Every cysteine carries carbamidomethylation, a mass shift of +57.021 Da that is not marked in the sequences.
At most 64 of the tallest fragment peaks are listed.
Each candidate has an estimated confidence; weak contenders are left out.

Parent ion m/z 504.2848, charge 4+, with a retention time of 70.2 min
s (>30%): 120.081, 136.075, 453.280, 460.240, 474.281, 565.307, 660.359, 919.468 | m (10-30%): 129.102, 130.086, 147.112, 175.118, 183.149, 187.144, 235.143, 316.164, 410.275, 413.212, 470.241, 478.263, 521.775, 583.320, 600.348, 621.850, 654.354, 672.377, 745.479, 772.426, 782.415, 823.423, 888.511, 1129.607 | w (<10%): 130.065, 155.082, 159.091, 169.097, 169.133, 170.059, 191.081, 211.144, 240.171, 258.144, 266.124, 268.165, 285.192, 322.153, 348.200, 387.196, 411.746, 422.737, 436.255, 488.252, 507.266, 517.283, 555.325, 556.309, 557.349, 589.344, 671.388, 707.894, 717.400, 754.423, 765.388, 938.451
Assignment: [Carbamyl]-KLPAFATIPIHQLQHEK
Confidence: near certain, 99%
Modifications: carbamylation on the N-terminus
Matched intensity: 64%
Backbone bonds with an ion: 11 of 16
Source protein: E3 ubiquitin-protein ligase ZNF598 (ZNF598, Q86UK7)
Position in protein: 80-96
Annotated peaks: 120.081 (imm. F), 129.102 (y1-H2O), 130.086 (y1-NH3), 147.112 (y1), 169.097 (int(PA)), 183.149 (int(LP-CO)), 211.144 (int(LP)), 258.144 (y2-H2O), 266.124 (int(HQ)), 268.165 (b2-NH3), 285.192 (b2), 316.164 (int(PAF)), 348.200 (int(PIH)), 413.212 (y3), 436.255 (b4-NH3), 453.280 (b4), 460.240 (y7^2), 488.252 (int(PAFAT)), 507.266 (int(HQLQ)), 556.309 (y9-H2O^2), 565.307 (y9^2), 583.320 (b5-NH3), 589.344 (int(PIHQL)), 600.348 (b5), 621.850 (y10^2), 654.354 (y5), 671.388 (b6), 672.377 (y11^2), 707.894 (y12^2), 717.400 (int(PIHQLQ)), 754.423 (b7-H2O), 765.388 (y6-NH3), 772.426 (b7), 782.415 (y6), 919.468 (y7), 1129.607 (y9)

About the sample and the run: The sample was prepared from Homo sapiens. Recorded for this sample: run type: fraction series; strain: HEK293; material: cells; dose: 1 mg peptide; fraction: 06. The peptides result from digestion with trypsin. Frag. method: HCD.